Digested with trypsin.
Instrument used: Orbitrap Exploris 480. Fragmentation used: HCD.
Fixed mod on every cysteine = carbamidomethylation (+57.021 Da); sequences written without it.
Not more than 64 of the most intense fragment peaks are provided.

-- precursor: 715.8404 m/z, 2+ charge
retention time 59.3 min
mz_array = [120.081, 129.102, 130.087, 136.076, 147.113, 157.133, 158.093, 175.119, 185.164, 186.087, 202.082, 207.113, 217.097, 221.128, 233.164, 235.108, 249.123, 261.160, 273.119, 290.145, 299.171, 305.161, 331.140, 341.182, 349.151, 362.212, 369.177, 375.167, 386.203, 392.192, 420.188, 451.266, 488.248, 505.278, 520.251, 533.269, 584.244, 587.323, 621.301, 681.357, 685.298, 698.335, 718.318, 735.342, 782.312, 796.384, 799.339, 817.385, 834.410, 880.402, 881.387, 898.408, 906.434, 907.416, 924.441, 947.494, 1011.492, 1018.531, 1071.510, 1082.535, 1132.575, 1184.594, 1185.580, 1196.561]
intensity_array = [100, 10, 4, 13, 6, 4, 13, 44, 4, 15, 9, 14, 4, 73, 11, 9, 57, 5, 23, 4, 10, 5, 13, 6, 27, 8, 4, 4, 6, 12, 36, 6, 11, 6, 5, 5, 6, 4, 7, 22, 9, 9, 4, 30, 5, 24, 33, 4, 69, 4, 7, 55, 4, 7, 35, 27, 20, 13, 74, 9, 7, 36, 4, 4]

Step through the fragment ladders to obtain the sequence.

Precursor m/z = 715.8404, charge = 2+, neutral mass = 1429.666 Da.

In the y series, reading runs from the C-terminus and begins at water plus a proton (19.018):
y1 175.119: +156.101 = R
y2 290.145: +115.026 = D
y4 584.244: +294.099 = a gap that fits F + M(+15.99), or M + Y (order open)
y5 685.298: +101.054 = T
y6 799.339: +114.041 = N
y7 898.408: +99.069 = V
y8 1011.492: +113.084 = L/I
y9 1082.535: +71.043 = A
y10 1196.561: +114.026 = N
Mass difference, last y ion to MH+: 234.11 = a gap that fits A + Y, or F + S, or H + P (order open)

b fragments, read from the N-terminus, starting with one proton (1.007):
b2 235.108: +234.101 = a gap that fits A + Y, or F + S, or H + P (order open)
b3 349.151: +114.043 = N
b4 420.188: +71.037 = A
b5 533.269: +113.081 = L/I

That gives [gap 234.101]NALVNT[gap 294.099]DR; these steps do not settle the rest. Read L as L or I.

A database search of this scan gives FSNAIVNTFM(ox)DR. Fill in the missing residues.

234.101 Da is FS, whose residues add up to 234.100.
294.099 Da is FM(ox), whose residues add up to 294.104.
Total: 1429.666 Da calculated, 1429.666 Da from the precursor.

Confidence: confident, 99%
Peak labels: {"175.119": "y1", "290.145": "y2", "584.244": "y4", "685.298": "y5", "799.339": "y6", "898.408": "y7", "1011.492": "y8", "1082.535": "y9", "1196.561": "y10", "235.108": "b2", "349.151": "b3", "420.188": "b4", "533.269": "b5", "158.093": "y1-NH3", "273.119": "y2-NH3", "520.251": "y4-CH4SO", "621.301": "y5-CH4SO", "735.342": "y6-CH4SO", "782.312": "y6-NH3", "834.410": "y7-CH4SO", "880.402": "y7-H2O", "881.387": "y7-NH3", "947.494": "y8-CH4SO", "1018.531": "y9-CH4SO", "1132.575": "y10-CH4SO", "217.097": "b2-H2O", "331.140": "b3-H2O", "207.113": "a2", "392.192": "a4", "505.278": "a5", "299.171": "int. NAI", "386.203": "int. SNAI", "120.081": "imm. F"}